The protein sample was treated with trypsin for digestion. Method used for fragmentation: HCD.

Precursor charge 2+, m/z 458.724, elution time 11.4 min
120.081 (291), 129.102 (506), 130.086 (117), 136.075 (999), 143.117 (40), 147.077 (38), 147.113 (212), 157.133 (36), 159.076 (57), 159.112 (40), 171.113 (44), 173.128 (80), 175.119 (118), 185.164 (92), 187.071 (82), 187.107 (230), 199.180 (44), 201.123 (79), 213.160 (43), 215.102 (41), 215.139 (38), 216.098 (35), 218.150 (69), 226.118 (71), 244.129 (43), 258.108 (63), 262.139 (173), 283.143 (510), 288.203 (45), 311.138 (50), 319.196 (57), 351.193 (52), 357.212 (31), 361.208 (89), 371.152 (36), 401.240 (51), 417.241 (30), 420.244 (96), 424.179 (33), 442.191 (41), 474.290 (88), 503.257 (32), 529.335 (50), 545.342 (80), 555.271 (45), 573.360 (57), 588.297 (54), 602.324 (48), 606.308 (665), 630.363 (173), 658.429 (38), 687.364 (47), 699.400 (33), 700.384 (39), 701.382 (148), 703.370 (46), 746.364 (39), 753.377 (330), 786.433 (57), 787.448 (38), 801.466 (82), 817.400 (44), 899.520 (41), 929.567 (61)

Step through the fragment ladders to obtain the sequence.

Precursor at m/z 458.724 and 2+, hence neutral mass 915.433 Da.

Here is the y series, read from the C-terminus and starting from water plus a proton (19.018):
y1 147.113: +128.095 = K
y2 218.150: +71.037 = A
y3 319.196: +101.046 = T
y4 420.244: +101.048 = T
y(n) 606.308: +186.064 = possibly W, or A + D, or E + G (order not shown)
y(n) 753.377: +147.069 = F
What is left from the last y ion to MH+: 163.06 = Y

Reading, N- to C-terminus: YF<gap 186.064>TTAK (unresolved stretches are given as masses).

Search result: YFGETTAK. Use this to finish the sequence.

186.064: GE, 186.064 by calculation
The peptide's calculated mass is 915.434 Da.

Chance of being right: 99%
Interpreted peaks: immonium F at 120.08, y1-H2O at 129.10, y1-NH3 at 130.09, immonium Y at 136.08, y1 at 147.11, internal GE-CO at 159.08, internal GE at 187.07, y2-NH3 at 201.12, y2 at 218.15, a2 at 283.14, b2 at 311.14, y3 at 319.20, y4 at 420.24, y6-H2O at 588.30, y6 at 606.31, y7 at 753.38